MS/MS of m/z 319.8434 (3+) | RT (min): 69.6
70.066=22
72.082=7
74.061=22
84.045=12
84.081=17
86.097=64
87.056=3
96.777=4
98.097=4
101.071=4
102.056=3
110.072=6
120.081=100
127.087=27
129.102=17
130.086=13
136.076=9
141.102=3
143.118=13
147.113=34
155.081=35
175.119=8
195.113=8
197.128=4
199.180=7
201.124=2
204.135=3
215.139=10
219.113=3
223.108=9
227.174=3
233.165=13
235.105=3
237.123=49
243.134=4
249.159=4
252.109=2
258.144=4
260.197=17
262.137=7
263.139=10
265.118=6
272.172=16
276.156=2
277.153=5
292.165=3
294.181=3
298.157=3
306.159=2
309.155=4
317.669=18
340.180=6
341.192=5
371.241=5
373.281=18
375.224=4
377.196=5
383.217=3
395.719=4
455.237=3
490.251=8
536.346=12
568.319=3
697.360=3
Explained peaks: 74.061 y1^2+; 84.045 Imm-E-H2O; 84.081 Imm-K-NH3; 86.097 Imm-L/I; 87.056 Imm-N; 102.056 Imm-E; 110.072 Imm-H; 120.081 Imm-F; 129.102 y1-H2O; 130.086 y1-NH3; 147.113 y1; 233.165 a2; 340.180 y5-H2O^2+; 341.192 y2; 455.237 y3; 568.319 y4; 697.360 y5
Sequence: FIELNH[Carbamidomethyl]K (good)
Share of listed intensity explained: 44%
Backbone bonds with an ion: 5 of 6
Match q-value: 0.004
Precursor neutral mass: 956.508 Da
Residues the ladder does not order: F1-I2

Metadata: Proteolytic enzyme: trypsin. The fragmentation method was HCD, and the measurements were made on Q Exactive.